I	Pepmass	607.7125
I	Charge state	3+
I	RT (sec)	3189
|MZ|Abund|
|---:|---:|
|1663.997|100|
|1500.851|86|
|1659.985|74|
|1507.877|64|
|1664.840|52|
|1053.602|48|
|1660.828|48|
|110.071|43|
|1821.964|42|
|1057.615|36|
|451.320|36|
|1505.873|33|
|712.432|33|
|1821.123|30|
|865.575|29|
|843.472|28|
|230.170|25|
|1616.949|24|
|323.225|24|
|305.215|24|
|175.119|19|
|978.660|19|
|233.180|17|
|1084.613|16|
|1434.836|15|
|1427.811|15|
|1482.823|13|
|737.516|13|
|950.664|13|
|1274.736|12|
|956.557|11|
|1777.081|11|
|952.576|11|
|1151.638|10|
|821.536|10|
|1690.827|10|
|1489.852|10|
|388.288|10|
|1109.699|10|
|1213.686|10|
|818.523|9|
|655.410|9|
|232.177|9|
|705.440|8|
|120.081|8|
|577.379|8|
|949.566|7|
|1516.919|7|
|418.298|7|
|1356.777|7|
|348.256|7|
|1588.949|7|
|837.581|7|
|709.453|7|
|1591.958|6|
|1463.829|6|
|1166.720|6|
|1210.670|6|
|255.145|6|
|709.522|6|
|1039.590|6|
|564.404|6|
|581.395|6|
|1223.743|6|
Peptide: (+304.21)-K(+304.21)QIMGGFK(+304.21) [99%]
Modified residues: a TMTpro tag on the N-terminus, a TMTpro tag on K1 and a TMTpro tag on K8
Molecular formula: C65[13C]21H144N14[15N]6O19S
Theoretical neutral mass: 1820.1164 Da
Backbone bonds with an ion: 7 of 7
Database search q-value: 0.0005
Protein match: Protein kinase C and casein kinase substrate in neurons protein 1 (Pacsin1, Q9Z0W5)
Position in protein: 120-127
Measured neutral mass: 1820.116 Da
Order taken from the database: none
Marked peaks: 451.32 [y1], 712.43 [y4], 1821.12 [p], 865.58 [b2], 843.47 [y5], 305.22 [intact tag], 978.66 [b3], 1084.61 [y7], 737.52 [b1], 950.66 [a3], 956.56 [y6], 1109.70 [b4], 655.41 [y3], 120.08 [immonium F], 837.58 [a2], 1166.72 [b5], 709.52 [a1], 1223.74 [b6]

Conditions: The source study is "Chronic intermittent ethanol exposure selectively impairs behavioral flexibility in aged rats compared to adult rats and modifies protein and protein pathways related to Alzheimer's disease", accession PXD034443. Sample organism: Rattus norvegicus. Experimental condition: material: hippocampus; time: aged (70 weeks old at start); tmt mix: ethanol gavage and water gavage rats; fraction: 1. Protein digestion was performed with trypsin. Instrument: Q Exactive HF.